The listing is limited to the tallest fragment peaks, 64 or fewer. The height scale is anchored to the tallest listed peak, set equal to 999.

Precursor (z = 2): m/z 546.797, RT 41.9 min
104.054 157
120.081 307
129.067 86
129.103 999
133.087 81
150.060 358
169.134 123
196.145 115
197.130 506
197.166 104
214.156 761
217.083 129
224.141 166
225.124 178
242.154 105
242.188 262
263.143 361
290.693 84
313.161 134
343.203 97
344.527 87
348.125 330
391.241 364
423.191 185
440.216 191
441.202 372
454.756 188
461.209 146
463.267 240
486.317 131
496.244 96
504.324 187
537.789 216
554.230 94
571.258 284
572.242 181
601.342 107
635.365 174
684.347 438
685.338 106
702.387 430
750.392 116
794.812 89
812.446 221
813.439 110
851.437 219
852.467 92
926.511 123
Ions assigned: 214.156 is a2, 684.347 is b6-H2O, 441.202 is b4-NH3, 391.241 is y3, 263.143 is y2, 150.060 is y1, 348.125 is int TDM, 571.258 is b5-H2O, 242.188 is int LK, 463.267 is b8-H2O²⁺, 812.446 is b7-H2O, 851.437 is y7, 537.789 is prec-H2O²⁺, 440.216 is b4-H2O, 504.324 is y4, 572.242 is b5-NH3, 225.124 is b2-NH3, 635.365 is y5, 224.141 is b2-H2O, 104.054 is M immonium, 461.209 is int LTDM, 486.317 is y4-H2O, 217.083 is int TD, 926.511 is b8-NH3, 750.392 is y6, 685.338 is b6-NH3, 242.154 is b2, 343.203 is b3
Peptide: QLTDMLKLM, probability 0.99
Modified residues: none; Calculated mass: 1091.5719 Da; Intensity explained: 62%; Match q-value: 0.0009; Source protein: Aspartyl/glutamyl-tRNA(Asn/Gln) amidotransferase subunit B (gatB, A0A1M6ITQ7); Order not fixed by the main ion series: Q1-L2

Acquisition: organism=Desulfofundulus sp. TPOSR. Conditions of this sample: strain: TPOSR (DSM 110707); genome: GCF_011393055.1; material: cells; treatment: methanol (20 mM) as electron donor; time: mid-exponential phase. Protease used: trypsin. Data were collected with HCD fragmentation on Orbitrap Exploris 480.